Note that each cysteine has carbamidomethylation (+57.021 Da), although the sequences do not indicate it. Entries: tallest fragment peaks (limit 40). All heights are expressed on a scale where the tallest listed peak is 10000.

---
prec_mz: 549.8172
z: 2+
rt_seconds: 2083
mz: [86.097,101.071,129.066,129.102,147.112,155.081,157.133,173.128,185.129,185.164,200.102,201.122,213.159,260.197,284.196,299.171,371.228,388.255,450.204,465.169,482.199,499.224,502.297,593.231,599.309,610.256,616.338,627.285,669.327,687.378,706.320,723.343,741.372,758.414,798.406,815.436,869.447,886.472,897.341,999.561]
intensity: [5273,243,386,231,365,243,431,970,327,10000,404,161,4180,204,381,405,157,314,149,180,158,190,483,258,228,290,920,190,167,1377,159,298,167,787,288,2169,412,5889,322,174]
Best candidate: VIAGAANNQLK
Match confidence: 99%
Also possible: none
Elemental formula: C47H83N15O15; Theoretical neutral mass: 1097.6193 Da; Precursor error: +0.5 ppm; Bonds covered: 10 of 10; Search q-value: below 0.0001; From protein: Leucine dehydrogenase (BATR1942_10345, A0ABM5LYN3); Organism: Bacillus atrophaeus; Observed mass: 1097.620 Da
Interpreted peaks: 185.16: a2; 886.47: y9; 86.10: Imm-L/I; 213.16: b2; 815.44: y8; 687.38: y6; 616.34: y5; 758.41: y7; 502.30: y4; 157.13: int. IA-CO; 869.45: y9-NH3; 200.10: int. AGA; 129.07: int. AG; 284.20: b3; 147.11: y1; 185.13: int. IA; 388.26: y3; 798.41: y8-NH3; 101.07: Imm-Q; 129.10: y1-H2O; 599.31: y5-NH3; 260.20: y2; 999.56: y10; 371.23: y3-NH3

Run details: The origin of the sample is Bacillus atrophaeus ATCC 9372. Experimental condition: strain: ATCC 9372; material: spores; extract: SDS-PAGE single band, trypsin digest. Digest: trypsin. The instrument in this experiment was Q Exactive HF.